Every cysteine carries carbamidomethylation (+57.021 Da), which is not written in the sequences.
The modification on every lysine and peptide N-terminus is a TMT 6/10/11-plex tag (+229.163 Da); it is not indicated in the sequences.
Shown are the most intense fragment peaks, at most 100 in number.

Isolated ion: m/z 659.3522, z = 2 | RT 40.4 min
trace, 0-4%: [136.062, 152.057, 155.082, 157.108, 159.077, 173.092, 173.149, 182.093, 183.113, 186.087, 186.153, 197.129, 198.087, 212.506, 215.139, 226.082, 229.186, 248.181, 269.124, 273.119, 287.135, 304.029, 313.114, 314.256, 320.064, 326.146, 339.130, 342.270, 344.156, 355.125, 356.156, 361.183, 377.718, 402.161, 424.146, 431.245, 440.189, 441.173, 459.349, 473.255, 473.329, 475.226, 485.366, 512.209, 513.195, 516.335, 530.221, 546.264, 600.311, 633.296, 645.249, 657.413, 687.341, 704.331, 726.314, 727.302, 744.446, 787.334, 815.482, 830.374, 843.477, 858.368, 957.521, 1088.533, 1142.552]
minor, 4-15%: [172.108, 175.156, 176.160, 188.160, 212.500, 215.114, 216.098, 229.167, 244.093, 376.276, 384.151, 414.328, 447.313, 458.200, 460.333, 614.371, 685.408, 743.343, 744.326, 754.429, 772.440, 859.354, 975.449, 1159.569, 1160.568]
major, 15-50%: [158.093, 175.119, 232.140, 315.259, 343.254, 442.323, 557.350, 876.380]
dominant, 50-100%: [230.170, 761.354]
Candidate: LVN(+0.98)GASANEGR [near certain, 99%]
Mods: deamidation on N3 | Elemental formula: C51[13C]4H93N16[15N]O20 | Calculated mass: 1316.6887 Da | Mass error: +0.8 ppm | Cleavages seen: 10 of 10 | Protein: Galectin-3-binding protein (Lgals3bp, Q07797) | Residues the ladder does not order: none
Labelled peaks: 175.119 [y1+ +R], 232.140 [y2+ +G], 361.183 [y3+ +E], 475.226 [y4+ +N], 546.264 [y5+ +A], 633.296 [y6+ +S], 704.331 [y7+ +A], 761.354 [y8+ +G], 876.380 [y9+ +N(+0.98)], 975.449 [y10+ +V], 343.254 [b1+ +L], 442.323 [b2+ +V], 557.350 [b3+ +N(+0.98)], 614.371 [b4+ +G], 685.408 [b5+ +A], 772.440 [b6+ +S], 843.477 [b7+ +A], 957.521 [b8+ +N], 157.108 [y1-H2O+], 158.093 [y1-NH3+], 215.114 [y2-NH3+], 344.156 [y3-NH3+], 458.200 [y4-NH3+], 743.343 [y8-H2O+], 744.326 [y8-NH3+], 858.368 [y9-H2O+], 859.354 [y9-NH3+], 754.429 [b6-H2O+], 315.259 [a1+], 414.328 [a2+], 657.413 [a5+], 744.446 [a6+], 815.482 [a7+], 159.077 [int(AS)], 186.087 [int(AN)], 198.087 [int(GAS-H2O)], 216.098 [int(GAS)], 226.082 [int(NE-H2O)], 244.093 [int(NE)], 273.119 [int(SAN)], 287.135 [int(GASA)], 402.161 [int(SANE)], 230.170 [tag ion]

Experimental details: The sample was prepared from Mus musculus. Recorded for this sample: material: liver. Protein cleavage by trypsin. Run on Q Exactive HF.